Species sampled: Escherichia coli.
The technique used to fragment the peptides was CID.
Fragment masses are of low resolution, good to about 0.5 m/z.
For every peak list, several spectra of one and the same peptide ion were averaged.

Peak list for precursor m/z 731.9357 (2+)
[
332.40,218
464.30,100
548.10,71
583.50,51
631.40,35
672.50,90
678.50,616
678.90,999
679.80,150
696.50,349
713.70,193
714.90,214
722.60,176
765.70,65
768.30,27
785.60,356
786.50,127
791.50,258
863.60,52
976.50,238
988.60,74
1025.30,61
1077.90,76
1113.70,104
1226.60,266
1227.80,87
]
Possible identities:
#1 HVLHNALPPVIPR (prob. 0.90)
Formula: C68H111N21O15
Calculated monoisotopic mass: 1461.8569 Da
Bond coverage: 5 of 12
Taxon: Escherichia coli
Assigned peaks:
y6 678.90
y7 791.50
y9 976.50
y10 1113.70
y11 1226.60
b6 672.50
b7 785.60
b3-H2O 332.40
b5-H2O 583.50
b7-NH3 768.30
y6 isotope 679.80
b7 isotope 786.50